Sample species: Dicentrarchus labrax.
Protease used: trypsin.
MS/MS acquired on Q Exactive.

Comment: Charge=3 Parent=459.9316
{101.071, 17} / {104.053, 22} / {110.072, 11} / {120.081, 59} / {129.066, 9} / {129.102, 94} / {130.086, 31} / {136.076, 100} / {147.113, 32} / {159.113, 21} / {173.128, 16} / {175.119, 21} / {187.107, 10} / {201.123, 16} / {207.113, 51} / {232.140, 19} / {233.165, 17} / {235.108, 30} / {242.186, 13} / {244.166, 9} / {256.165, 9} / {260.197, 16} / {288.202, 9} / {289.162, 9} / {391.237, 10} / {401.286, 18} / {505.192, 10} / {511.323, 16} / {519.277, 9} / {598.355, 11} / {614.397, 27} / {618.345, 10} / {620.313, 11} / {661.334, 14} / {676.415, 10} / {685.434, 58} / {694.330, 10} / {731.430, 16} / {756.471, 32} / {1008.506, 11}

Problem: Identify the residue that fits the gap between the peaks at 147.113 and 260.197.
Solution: Gap of 113.084 observed, consistent with residue mass 113.084 for leucine or isoleucine (L/I).

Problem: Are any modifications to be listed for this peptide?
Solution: No, none.

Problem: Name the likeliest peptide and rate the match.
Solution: KLKPEYDIMLK
Certainty: 0.99

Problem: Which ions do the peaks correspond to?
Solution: 147.11: y1+ +K; 260.20: y2+ +L; 391.24: y3+ +M; 1008.51: y8+; 242.19: b2+ +KL; 129.10: y1-H2O+; 130.09: y1-NH3+; 505.19: internal PEYD; 104.05: immonium M; 136.08: immonium Y

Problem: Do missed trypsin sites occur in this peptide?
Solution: 1, on the C-terminal side of K1.

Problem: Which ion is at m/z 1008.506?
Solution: Identity of m/z 1008.506: y8+ - the last 8 residues (PEYDIMLK), charge 1+.

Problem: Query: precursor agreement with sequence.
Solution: A theoretical m/z of 459.9319 puts the error at -0.6 ppm.

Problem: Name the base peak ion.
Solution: m/z 136.076 corresponds to immonium Y, i.e. the immonium ion of tyrosine.